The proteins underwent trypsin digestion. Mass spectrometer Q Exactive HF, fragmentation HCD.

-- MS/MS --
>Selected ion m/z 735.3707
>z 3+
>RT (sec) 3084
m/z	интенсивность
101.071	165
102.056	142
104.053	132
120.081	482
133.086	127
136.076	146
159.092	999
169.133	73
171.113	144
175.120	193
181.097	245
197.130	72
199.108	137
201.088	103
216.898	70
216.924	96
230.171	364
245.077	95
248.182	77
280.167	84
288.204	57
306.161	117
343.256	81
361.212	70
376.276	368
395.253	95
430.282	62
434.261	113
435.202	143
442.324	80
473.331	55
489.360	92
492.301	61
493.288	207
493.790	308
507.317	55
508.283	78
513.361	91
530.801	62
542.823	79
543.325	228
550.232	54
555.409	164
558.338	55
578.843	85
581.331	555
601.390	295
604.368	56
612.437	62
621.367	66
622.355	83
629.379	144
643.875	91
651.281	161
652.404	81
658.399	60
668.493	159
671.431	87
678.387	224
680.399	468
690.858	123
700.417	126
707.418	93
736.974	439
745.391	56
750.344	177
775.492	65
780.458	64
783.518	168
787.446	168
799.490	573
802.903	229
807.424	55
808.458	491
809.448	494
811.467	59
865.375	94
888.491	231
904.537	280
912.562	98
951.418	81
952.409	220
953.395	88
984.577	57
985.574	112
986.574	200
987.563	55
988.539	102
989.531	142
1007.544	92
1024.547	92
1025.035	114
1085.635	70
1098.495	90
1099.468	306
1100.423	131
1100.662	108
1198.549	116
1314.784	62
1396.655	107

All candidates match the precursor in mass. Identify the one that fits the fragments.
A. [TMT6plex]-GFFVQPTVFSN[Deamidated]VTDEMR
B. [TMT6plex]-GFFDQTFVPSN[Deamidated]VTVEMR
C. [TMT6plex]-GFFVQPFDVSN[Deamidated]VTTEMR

Pick A, [TMT6plex]-GFFVQPTVFSN[Deamidated]VTDEMR. Per candidate, the matched b and y ions number 15 for A, 6 for B and 8 for C.

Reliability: very strong
Fragment matches:
m/z 101.071: imm. Q
m/z 102.056: imm. E
m/z 104.053: imm. M
m/z 120.081: imm. F
m/z 175.120: y1
m/z 230.171: tag ion
m/z 306.161: y2
m/z 434.261: b2
m/z 435.202: y3
m/z 550.232: y4
m/z 581.331: b3
m/z 651.281: y5
m/z 652.404: a4
m/z 680.399: b4
m/z 750.344: y6
m/z 780.458: a5
m/z 808.458: b5
m/z 865.375: y7
m/z 888.491: b6-NH3
m/z 952.409: y8
m/z 989.531: b7-NH3
m/z 1099.468: y9
m/z 1198.549: y10
m/z 1396.655: y12